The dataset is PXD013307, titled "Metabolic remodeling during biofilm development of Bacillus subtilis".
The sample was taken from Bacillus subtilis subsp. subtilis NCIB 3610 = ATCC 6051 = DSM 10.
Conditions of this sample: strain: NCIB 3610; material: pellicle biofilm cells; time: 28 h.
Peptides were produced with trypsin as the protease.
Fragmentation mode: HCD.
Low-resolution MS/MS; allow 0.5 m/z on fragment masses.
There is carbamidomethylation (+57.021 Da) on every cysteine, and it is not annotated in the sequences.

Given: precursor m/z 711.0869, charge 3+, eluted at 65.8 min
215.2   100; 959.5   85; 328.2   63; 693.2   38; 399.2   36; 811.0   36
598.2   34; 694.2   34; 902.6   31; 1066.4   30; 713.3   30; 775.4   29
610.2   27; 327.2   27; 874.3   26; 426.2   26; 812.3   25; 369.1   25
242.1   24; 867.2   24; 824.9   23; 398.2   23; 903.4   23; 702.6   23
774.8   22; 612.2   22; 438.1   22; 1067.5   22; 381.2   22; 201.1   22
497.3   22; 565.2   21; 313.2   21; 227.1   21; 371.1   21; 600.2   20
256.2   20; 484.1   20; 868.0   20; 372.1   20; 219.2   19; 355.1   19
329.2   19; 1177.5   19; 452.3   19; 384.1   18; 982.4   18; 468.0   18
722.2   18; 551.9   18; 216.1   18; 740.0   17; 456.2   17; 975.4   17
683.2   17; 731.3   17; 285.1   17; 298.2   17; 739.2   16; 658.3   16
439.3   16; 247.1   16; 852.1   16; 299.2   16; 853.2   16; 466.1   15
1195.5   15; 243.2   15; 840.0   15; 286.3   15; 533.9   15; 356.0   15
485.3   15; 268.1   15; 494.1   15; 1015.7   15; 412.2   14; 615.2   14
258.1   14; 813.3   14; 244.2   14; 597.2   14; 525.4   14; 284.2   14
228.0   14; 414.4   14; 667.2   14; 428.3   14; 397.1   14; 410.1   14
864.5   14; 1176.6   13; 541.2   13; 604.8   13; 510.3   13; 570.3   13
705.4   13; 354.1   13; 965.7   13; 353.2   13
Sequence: TLLALAAGLLQTEDLGIYKK
ID confidence: 99%
Alternative assignments: none
Precursor mass error: +4.2 ppm | Intensity explained: 24% | Bond coverage: 8 of 19 | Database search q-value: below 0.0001 | Species: Bacillus subtilis | Neutral mass: 2130.239 Da | Stretches of unproven order: L5-L10, E13-I17, Y18-K20
Ions assigned: [(215.2, "b2"), (328.2, "b3"), (381.2, "b4-18"), (399.2, "b4 or y10^3"), (438.1, "y3"), (598.2, "y10^2"), (867.2, "y16^2"), (902.6, "y17^2"), (959.5, "y18^2"), (965.7, "y8"), (1015.7, "y19^2"), (1066.4, "y9"), (1067.5, "y9 iso1")]